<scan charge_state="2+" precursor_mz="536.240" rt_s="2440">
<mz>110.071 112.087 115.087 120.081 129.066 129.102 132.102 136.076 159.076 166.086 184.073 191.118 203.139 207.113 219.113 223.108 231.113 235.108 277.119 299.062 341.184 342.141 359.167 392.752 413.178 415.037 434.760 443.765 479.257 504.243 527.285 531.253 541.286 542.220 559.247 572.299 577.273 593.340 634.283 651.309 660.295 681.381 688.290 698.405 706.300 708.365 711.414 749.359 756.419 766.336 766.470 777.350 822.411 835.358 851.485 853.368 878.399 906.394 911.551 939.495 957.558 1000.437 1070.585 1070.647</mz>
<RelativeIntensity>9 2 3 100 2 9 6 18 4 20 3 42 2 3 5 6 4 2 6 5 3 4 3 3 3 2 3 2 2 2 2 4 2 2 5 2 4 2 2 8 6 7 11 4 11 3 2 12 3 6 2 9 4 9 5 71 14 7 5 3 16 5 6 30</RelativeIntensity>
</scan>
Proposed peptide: AFSDRAEEF
ID confidence: high, 99%
Modified residues: none; Elemental formula: C47H66N12O17; Calculated monoisotopic mass: 1070.4669 Da; Share of listed intensity explained: 59%; Bonds covered: 7 of 8; Protein match: Peroxiredoxin-1 (PRDX1, Q06830); Location: 58-66; Species: Homo sapiens; Observed mass: 1070.465 Da; Stretches of unproven order: A6-E7
Fragment matches: 120.081 immonium F, 853.368 y7, 191.118 a2, 166.086 y1, 878.399 a8, 749.359 a7, 835.358 y7-H2O, 777.350 b7, 651.309 y5, 906.394 b8, 277.119 y2-H2O, 766.336 y6, 1000.437 y8, 219.113 b2, 577.273 b5, 359.167 SDR internal, 207.113 FS-CO internal, 634.283 y5-NH3, 112.087 immonium R-NH3, 235.108 FS internal

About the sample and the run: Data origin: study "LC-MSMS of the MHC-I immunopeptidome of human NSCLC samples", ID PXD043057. Sampled organism(s): Homo sapiens. Sample conditions: material: lung tumor tissue; clinical group: non-small cell lung carcinoma; extract: MHC class I immunoprecipitation (W6/32), eluted peptides. No protease was used to prepare these peptides. Instrument used: orbitrap.